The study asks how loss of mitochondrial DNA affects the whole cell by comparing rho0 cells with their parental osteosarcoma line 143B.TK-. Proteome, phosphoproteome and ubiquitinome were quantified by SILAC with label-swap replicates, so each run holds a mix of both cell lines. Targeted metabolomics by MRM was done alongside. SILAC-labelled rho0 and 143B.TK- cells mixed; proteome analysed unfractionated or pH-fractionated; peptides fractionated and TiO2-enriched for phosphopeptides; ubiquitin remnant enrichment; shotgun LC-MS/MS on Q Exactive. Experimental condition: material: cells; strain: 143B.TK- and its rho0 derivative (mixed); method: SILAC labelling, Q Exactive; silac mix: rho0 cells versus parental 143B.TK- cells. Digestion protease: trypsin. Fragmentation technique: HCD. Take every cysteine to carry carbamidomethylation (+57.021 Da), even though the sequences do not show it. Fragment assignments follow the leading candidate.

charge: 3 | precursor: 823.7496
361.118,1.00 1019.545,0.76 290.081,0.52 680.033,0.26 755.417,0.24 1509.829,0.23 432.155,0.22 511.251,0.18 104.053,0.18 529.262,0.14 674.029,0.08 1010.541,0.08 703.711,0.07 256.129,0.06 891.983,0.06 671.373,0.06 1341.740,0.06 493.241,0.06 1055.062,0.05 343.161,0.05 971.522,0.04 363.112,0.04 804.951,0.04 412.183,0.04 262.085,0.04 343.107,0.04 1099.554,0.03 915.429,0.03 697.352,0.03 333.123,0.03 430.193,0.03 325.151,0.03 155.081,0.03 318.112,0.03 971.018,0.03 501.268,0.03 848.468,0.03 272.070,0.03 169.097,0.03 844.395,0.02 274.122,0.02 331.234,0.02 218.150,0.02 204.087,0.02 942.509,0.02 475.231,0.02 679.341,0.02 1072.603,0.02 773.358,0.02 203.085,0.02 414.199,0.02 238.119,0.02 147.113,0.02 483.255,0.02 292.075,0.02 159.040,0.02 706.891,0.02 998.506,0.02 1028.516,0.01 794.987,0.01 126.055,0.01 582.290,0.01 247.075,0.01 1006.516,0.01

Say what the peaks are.
| m/z | ion |
|---|---|
| 104.053 | imm(M) |
| 147.113 | y1 |
| 155.081 | int PG |
| 159.040 | b1 |
| 169.097 | int AP |
| 203.085 | int MA |
| 218.150 | y2 |
| 238.119 | int PGT-H2O |
| 256.129 | int PGT |
| 262.085 | a2 |
| 272.070 | b2-H2O |
| 274.122 | int MAA |
| 290.081 | b2 |
| 331.234 | y3 |
| 333.123 | a3 |
| 343.107 | b3-H2O |
| 343.161 | int PGTS |
| 361.118 | b3 |
| 430.193 | int PGTSS |
| 432.155 | b4 |
| 529.262 | int PGTSSV |
| 671.373 | y13²⁺ |
| 703.711 | y22³⁺ |
| 706.891 | y14²⁺ |
| 755.417 | y15²⁺ |
| 804.951 | y16²⁺ |
| 848.468 | y17²⁺ |
| 891.983 | y18²⁺ |
| 942.509 | y19²⁺ |
| 971.018 | y20²⁺ |
| 971.522 | y20²⁺+i |
| 1010.541 | y21-H2O²⁺ |
| 1019.545 | y21²⁺ |
| 1055.062 | y22²⁺ |
| 1072.603 | y10 |
| 1341.740 | y13 |
| 1509.829 | y15 |

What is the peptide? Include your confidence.
[Carbamyl]-DMAAPGTSSVPAPTAGNAEKLEIAK (99%)